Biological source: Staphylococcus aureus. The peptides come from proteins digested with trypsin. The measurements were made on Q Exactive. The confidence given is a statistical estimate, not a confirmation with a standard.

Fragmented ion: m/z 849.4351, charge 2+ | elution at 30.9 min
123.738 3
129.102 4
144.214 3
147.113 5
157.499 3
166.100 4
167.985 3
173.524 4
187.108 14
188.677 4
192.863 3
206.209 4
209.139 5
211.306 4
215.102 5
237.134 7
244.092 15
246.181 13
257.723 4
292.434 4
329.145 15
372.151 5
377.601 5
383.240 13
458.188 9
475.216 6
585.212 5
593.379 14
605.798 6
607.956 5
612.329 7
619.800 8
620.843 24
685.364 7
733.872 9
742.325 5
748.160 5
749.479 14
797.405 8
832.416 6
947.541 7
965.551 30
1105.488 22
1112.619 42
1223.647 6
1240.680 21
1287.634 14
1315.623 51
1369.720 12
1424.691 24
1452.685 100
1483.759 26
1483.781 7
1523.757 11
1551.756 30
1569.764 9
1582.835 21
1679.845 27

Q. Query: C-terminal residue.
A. Lysine [K].

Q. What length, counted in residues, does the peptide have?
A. 14 residues long.

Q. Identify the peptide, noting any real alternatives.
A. DVNEQFSERPIHVK, 99%

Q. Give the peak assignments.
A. 147.11 y1; 246.18 y2; 383.24 y3; 593.38 y5; 749.48 y6; 965.55 y8; 1112.62 y9; 1240.68 y10; 620.84 y10++; 1369.72 y11; 685.36 y11++; 1483.76 y12; 1582.84 y13; 215.10 b2; 329.15 b3; 458.19 b4; 1105.49 b9; 1315.62 b11; 1452.69 b12; 1551.76 b13; 129.10 y1-H2O; 947.54 y8-H2O; 1223.65 y10-NH3; 612.33 y10-NH3++; 733.87 y12-NH3++; 187.11 a2; 1287.63 a11; 1424.69 a12; 1523.76 a13; 209.14 internal-HV-CO; 237.13 internal-HV; 244.09 internal-NE; 372.15 internal-NEQ

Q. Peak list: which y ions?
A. y1, y2, y3, y5, y6, y8, y9, y10, y11, y12 and y13.

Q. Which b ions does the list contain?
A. b2, b3, b4, b9, b11, b12 and b13.

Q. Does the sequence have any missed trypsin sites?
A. There are none.